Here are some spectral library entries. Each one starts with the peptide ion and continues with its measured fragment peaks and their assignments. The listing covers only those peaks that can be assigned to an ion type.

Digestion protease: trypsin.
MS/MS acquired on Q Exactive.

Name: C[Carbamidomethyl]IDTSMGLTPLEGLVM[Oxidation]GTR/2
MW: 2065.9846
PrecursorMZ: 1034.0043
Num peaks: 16
133.043 24 a1
175.120 7 y1
246.127 70 a2
274.123 23 b2
276.104 4 SMG internal
333.189 12 y3
340.189 3 PLE internal
389.150 27 b3
480.221 4 y4
749.388 8 y7
1024.584 100 y10-CH4SO
1088.571 49 y10
1189.630 15 y11
1238.717 7 y12-CH4SO
1295.741 27 y13-CH4SO
1359.731 7 y13
Confidence: 0.99

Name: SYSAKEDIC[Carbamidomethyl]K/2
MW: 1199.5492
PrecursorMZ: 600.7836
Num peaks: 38
101.108 1 imm. K
129.103 36 y1-H2O
131.082 3 SA-CO internal
133.043 10 imm. C(cam)
136.076 27 imm. Y
147.113 12 y1
159.076 1 SA internal
200.139 3 AK internal
223.108 100 a2
233.093 1 b2-H2O
240.134 3 KE-H2O internal
245.077 1 ED internal
251.103 16 b2
258.145 3 KE internal
274.122 1 IC[Carbamidomethyl] internal
287.172 1 SAK internal
289.134 4 y2-H2O
290.117 3 y2-NH3
307.144 24 y2
320.124 12 b3-H2O
338.134 5 b3
340.153 2 EDI-H2O internal
355.161 1 KED-H2O internal
358.162 1 EDI internal
373.171 3 KED internal
391.162 2 b4-H2O
396.700 4 y6++
416.214 3 SAKE internal
420.229 7 y3
486.257 5 KEDI internal
535.254 7 y4
646.285 4 y5-H2O
664.298 12 y5
763.332 1 b7-H2O
781.331 6 b7
792.396 9 y6
863.425 6 y7
950.466 29 y8
Confidence: 0.99